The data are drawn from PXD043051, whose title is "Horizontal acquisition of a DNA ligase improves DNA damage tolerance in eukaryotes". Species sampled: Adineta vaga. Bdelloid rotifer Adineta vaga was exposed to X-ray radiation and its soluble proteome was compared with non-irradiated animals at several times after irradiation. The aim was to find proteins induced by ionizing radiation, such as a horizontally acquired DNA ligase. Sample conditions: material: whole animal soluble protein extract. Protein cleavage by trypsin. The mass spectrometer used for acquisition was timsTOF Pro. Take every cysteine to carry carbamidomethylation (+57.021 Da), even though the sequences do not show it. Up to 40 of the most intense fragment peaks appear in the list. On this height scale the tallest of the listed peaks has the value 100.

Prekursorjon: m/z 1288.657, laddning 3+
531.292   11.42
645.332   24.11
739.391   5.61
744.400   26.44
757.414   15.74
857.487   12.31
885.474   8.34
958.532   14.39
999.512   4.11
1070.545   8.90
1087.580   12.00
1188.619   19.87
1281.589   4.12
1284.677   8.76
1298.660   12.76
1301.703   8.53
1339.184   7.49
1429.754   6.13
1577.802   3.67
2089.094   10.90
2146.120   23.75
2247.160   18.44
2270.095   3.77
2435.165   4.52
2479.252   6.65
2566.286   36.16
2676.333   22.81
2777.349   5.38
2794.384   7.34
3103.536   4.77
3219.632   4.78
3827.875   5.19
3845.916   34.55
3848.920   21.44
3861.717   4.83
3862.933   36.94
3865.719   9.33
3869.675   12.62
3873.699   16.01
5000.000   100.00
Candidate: LNSIESLQNADISTMTGPQSSIFQLTETLVNDLQR
Confidence: confident
Chemical formula: C164H271N45O60S
Monoisotopic mass: 3862.9259 Da
Intensity explained: 58%
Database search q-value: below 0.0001
Neutral mass: 3862.949 Da
Annotation: 531.292 -> y4+, 645.332 -> y5+ +N, 744.400 -> y6+ +V, 857.487 -> y7+ +L, 958.532 -> y8+ +T, 1087.580 -> y9+ +E, 1188.619 -> y10+ +T, 1301.703 -> y11+ +L, 1429.754 -> y12+ +Q, 2089.094 -> y18+, 2146.120 -> y19+ +G, 2247.160 -> y20+ +T, 2479.252 -> y22+ +TM, 2566.286 -> y23+ +S, 2794.384 -> y25+ +DI, 757.414 -> b7+, 885.474 -> b8+ +Q, 999.512 -> b9+ +N, 1070.545 -> b10+ +A, 1298.660 -> b12+ +DI, 2435.165 -> b23+, 2676.333 -> b25+ +QL, 2777.349 -> b26+ +T, 3219.632 -> b30+, 1284.677 -> y11-NH3+, 739.391 -> b7-H2O+, 2270.095 -> b22-H2O+, 3103.536 -> b29-NH3+